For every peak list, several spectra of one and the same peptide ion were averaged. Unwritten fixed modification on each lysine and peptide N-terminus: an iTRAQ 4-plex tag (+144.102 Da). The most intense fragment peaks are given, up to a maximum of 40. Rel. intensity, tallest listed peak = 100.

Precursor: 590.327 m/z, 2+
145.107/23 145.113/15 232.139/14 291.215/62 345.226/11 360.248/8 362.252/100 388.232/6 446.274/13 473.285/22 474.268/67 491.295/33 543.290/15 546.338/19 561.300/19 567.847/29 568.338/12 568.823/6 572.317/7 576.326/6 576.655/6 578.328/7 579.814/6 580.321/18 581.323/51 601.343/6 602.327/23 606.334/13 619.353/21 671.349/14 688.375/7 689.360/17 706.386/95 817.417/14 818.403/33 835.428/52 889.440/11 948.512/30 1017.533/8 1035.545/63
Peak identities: 291.215 (y1), 362.252 (y2), 491.295 (y3), 619.353 (y4), 706.386 (y5), 835.428 (y6), 948.512 (y7), 232.139 (b1), 345.226 (b2), 474.268 (b3), 561.300 (b4), 689.360 (b5), 818.403 (b6), 889.440 (b7), 473.285 (y3-H2O), 601.343 (y4-H2O), 602.327 (y4-NH3), 688.375 (y5-H2O), 817.417 (y6-H2O), 543.290 (b4-H2O), 671.349 (b5-H2O), 446.274 (a3), 581.323 (precursor-H2O++), 145.107 (intact tag)
Ranking:
1) SIESQEAK [0.99]
Chemical formula: C44[13C]6H86N12[15N]2O18; Explained intensity: 77%; Taxon: Plasmodium falciparum

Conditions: The sample was prepared from Plasmodium falciparum. Spectra were acquired by HCD fragmentation.